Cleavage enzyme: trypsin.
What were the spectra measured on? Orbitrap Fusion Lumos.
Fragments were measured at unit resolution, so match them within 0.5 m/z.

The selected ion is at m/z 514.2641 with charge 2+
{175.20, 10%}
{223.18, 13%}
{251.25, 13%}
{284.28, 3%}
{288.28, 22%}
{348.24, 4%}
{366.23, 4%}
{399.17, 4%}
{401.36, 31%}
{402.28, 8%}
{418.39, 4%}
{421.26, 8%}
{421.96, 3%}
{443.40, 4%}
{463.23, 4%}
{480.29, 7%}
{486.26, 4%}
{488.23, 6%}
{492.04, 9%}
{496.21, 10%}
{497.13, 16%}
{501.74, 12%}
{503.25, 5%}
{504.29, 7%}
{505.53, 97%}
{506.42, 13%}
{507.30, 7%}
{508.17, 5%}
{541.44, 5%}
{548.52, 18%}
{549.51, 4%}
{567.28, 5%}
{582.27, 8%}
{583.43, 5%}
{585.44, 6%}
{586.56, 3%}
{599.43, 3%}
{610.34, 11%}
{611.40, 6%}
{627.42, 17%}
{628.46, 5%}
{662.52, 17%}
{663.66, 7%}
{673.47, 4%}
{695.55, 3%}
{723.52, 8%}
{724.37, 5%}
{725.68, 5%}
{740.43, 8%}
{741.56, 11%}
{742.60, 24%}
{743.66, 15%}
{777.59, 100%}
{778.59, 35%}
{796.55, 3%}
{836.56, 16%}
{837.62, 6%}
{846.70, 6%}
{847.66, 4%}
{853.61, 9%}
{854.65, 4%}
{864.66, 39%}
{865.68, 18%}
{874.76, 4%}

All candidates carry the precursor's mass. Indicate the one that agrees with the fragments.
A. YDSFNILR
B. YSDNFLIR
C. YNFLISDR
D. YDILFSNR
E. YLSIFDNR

Pick B, YSDNFLIR.

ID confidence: 99%
What each peak is:
| m/z | ion |
|---|---|
| 175.20 | y1 |
| 223.18 | a2 |
| 251.25 | b2 |
| 288.28 | y2 |
| 348.24 | b3-H2O |
| 366.23 | b3 |
| 401.36 | y3 |
| 402.28 | y3 13C |
| 463.23 | b4-NH3 |
| 480.29 | b4 |
| 505.53 | precursor-H2O++ |
| 548.52 | y4 |
| 549.51 | y4 13C |
| 599.43 | a5 |
| 610.34 | b5-NH3 |
| 627.42 | b5 |
| 628.46 | b5 13C |
| 662.52 | y5 |
| 663.66 | y5 13C |
| 723.52 | b6-NH3 |
| 724.37 | b6-NH3 13C |
| 740.43 | b6 |
| 777.59 | y6 |
| 778.59 | y6 13C |
| 836.56 | b7-NH3 |
| 837.62 | b7-NH3 13C |
| 853.61 | b7 |
| 854.65 | b7 13C |
| 864.66 | y7 |
| 865.68 | y7 13C |